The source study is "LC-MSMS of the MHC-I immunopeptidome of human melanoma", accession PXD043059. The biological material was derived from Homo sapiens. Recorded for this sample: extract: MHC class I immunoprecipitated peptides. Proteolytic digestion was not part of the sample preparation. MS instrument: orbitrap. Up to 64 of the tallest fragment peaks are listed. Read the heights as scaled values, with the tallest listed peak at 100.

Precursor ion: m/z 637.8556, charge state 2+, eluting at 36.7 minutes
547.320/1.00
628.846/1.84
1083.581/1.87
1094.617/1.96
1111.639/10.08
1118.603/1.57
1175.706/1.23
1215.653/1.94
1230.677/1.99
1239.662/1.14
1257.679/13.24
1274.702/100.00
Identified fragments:
547.320	b8²⁺
628.846	parent-H2O²⁺
1118.603	y8
1274.702	parent
Best hit: RTFKRLYQY [90%]
Molecular formula: C60H91N17O14
Explained intensity: 76%
Backbone bonds with an ion: 2 of 8
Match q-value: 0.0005
Taxon: Homo sapiens
Order not shown by the fragments: T2-Q8